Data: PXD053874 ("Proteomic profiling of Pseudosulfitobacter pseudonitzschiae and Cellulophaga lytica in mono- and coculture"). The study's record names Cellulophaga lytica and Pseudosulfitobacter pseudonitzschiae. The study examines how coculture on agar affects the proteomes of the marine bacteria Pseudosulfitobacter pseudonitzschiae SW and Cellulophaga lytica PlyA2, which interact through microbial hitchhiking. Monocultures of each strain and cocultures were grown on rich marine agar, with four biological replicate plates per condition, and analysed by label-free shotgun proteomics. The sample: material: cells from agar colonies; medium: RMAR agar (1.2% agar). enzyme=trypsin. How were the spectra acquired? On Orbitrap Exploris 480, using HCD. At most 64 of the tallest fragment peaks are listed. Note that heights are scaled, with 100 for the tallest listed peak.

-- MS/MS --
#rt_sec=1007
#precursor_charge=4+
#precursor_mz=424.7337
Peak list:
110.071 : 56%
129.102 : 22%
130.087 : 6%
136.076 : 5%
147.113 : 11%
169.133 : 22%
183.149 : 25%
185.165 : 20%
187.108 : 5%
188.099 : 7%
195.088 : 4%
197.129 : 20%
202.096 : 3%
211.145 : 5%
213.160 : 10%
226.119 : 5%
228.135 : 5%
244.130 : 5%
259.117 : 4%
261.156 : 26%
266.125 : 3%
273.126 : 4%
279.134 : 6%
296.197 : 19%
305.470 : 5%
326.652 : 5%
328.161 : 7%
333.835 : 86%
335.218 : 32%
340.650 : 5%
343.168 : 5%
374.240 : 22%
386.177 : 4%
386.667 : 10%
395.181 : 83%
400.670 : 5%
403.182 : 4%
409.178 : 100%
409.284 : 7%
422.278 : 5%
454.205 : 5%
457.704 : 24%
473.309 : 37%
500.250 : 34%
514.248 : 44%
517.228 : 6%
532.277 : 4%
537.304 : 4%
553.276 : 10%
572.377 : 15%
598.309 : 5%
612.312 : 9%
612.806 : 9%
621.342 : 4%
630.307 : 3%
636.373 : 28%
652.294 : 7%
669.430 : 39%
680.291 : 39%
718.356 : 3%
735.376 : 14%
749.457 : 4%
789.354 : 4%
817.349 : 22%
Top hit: HGAHNYHPLPVVLNK, 0.99
Modified residues: none
Molecular formula: C78H118N24O19
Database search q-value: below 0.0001
Residues whose order the peaks leave open: H1-G2
Labelled peaks: {"147.11": "y1 +K", "261.16": "y2 +N", "374.24": "y3 +L", "473.31": "y4 +V", "572.38": "y5 +V", "669.43": "y6 +P", "335.22": "y6(2+)", "195.09": "b2 +HG", "266.13": "b3 +A", "403.18": "b4 +H", "202.10": "b4(2+)", "517.23": "b5 +N", "259.12": "b5(2+)", "680.29": "b6 +Y", "340.65": "b6(2+)", "817.35": "b7 +H", "409.18": "b7(2+)", "457.70": "b8(2+) +P", "305.47": "b8(3+)", "514.25": "b9(2+) +L", "343.17": "b9(3+)", "612.31": "b11(2+) +PV", "129.10": "y1-18", "130.09": "y1-17", "244.13": "y2-17", "400.67": "b7-17(2+)", "652.29": "a6", "789.35": "a7", "169.13": "int PV-28", "183.15": "int PL-28", "185.17": "int VL-28", "197.13": "int PV", "211.15": "int PL", "213.16": "int VL", "228.14": "int LN", "296.20": "int PVV", "409.28": "int LPVV", "110.07": "imm. H", "136.08": "imm. Y"}